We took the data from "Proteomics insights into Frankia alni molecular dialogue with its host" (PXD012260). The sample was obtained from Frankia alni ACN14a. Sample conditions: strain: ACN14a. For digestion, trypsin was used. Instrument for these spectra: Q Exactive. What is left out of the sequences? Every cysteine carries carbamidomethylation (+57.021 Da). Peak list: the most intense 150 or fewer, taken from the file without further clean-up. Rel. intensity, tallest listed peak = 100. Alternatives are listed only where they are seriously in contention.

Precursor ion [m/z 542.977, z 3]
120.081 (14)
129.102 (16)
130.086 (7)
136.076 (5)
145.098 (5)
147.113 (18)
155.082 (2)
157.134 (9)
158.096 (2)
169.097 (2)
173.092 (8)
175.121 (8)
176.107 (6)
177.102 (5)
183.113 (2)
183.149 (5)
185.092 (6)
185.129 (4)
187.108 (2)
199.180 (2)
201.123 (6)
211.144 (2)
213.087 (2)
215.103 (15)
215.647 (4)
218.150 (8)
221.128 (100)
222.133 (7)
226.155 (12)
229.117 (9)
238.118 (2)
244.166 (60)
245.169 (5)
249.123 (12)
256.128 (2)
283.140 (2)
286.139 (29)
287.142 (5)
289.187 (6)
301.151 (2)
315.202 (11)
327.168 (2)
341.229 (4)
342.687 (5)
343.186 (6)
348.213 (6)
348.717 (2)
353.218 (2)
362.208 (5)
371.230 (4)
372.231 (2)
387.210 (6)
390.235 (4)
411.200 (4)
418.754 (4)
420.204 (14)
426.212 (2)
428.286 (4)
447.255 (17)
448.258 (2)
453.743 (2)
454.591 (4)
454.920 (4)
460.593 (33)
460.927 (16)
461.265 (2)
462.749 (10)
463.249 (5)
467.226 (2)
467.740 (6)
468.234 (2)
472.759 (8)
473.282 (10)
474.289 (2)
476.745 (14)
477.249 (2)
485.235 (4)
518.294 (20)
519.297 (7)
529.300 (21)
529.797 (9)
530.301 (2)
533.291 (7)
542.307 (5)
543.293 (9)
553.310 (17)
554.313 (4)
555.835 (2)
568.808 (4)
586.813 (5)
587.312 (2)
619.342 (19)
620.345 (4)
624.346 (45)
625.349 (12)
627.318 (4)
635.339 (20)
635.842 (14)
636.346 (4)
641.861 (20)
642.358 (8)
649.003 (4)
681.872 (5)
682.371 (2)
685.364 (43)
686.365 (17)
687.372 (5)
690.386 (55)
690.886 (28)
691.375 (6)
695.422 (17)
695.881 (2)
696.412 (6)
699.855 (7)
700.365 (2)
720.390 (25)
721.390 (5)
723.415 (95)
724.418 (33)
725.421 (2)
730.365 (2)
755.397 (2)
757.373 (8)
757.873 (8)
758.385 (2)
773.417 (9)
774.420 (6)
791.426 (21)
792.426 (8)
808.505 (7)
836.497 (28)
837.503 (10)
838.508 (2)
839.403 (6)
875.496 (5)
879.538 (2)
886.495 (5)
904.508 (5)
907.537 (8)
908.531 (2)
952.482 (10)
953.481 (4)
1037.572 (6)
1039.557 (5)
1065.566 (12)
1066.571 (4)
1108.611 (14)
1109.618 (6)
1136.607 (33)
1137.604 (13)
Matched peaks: 723.415 = b(7) | 624.346 = b(6) | 724.418 = b(7)+i | 286.139 = int(DAV) | 836.497 = b(8) | 720.390 = y(8) | 529.300 = y(12)-NH3^2 | 791.426 = y(9) | 635.339 = y(14)-NH3^2 | 518.294 = y(6) | 619.342 = y(7) | 147.113 = y(1) | 447.255 = y(5) | 695.422 = a(7) | 553.310 = b(5) | 129.102 = y(1)-H2O | 635.842 = y(14)-NH3^2+i | 625.349 = b(6)+i | 837.503 = b(8)+i | 529.797 = y(12)-NH3^2+i | 773.417 = y(9)-H2O | 157.134 = a(2) | 907.537 = b(9) | 792.426 = y(9)+i | 218.150 = y(2) | 130.086 = y(1)-NH3 | 519.297 = y(16)^3 | 808.505 = a(8) | 289.187 = y(3) | 201.123 = y(2)-NH3 | 387.210 = y(9)-H2O^2 | 774.420 = y(9)-H2O+i | 904.508 = y(10) | 145.098 = y(3)^2 | 287.142 = int(DAV)+i | 886.495 = y(10)-H2O | 721.390 = y(8)+i | 362.208 = b(7)^2 | 586.813 = y(13)-NH3^2 | 636.346 = y(14)-NH3^2+2i | 390.235 = y(4) | 554.313 = b(5)+i | 185.129 = b(2) | 620.345 = y(7)+i | 341.229 = b(3) | 418.754 = b(8)^2 | 448.258 = y(5)+i | 879.538 = a(9) | 187.108 = y(4)-NH3^2 | 725.421 = b(7)+2i | 530.301 = y(12)-NH3^2+2i | 301.151 = int(AGTA) | 587.312 = y(13)-NH3^2+i | 838.508 = b(8)+2i
Plausible peptides:
1. ALRPDAVIATTAGTAAK (prob. 0.99)
Modified residues: none; Calculated mass: 1625.9101 Da; Cleavages seen: 15 of 16; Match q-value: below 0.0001; Species: Frankia alni